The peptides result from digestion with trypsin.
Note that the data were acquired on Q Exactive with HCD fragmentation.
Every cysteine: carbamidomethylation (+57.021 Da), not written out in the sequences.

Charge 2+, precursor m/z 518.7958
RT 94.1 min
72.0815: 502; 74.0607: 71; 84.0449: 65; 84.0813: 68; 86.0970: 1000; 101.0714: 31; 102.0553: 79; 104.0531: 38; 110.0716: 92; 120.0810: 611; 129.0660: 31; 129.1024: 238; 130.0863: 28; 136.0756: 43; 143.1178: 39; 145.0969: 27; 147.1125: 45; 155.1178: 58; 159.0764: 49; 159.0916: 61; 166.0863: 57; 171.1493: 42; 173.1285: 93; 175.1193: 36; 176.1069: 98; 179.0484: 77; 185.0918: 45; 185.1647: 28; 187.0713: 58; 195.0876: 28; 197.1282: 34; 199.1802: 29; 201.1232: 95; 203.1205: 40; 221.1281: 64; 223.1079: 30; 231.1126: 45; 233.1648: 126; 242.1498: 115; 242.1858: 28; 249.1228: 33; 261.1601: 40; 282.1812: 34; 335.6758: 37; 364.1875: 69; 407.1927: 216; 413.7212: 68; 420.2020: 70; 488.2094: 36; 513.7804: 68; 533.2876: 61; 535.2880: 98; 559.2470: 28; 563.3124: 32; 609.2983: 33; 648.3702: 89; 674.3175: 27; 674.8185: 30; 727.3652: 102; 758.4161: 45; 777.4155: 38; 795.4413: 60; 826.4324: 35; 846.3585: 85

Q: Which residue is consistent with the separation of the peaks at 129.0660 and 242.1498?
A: Here the gap is 113.0838, a match for leucine or isoleucine (L/I) with its residue mass of 113.0841.

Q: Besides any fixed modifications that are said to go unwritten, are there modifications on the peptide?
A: No, there is none to report.

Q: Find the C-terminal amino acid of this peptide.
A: It is phenylalanine (F).

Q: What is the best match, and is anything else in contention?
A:
- AGLFLKPSGF (99%)

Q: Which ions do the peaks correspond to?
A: 84.0813 immonium K-NH3, 86.0970 immonium L/I, 101.0714 a2+, 120.0810 immonium F, 129.0660 b2+, 166.0863 y1+, 185.0918 int(PS), 223.1079 y2+, 233.1648 int(LF-CO), 242.1498 b3+, 242.1858 int(LK), 261.1601 int(LF), 407.1927 y4+, 535.2880 y5+, 648.3702 y6+, 795.4413 y7+

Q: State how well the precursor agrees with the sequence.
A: Calculation gives m/z 518.7949, hence an error of +1.7 ppm.

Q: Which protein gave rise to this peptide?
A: Tudor domain-containing protein (NEMVEDRAFT_v1g246510, A7SP53), residues 2405 to 2414.

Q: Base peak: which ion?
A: For m/z 86.0970, the assignment is immonium L/I: the immonium ion of leucine or isoleucine.

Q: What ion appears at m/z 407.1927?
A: mz=407.1927; ion=y4+; description=the last 4 residues (PSGF), charge 1+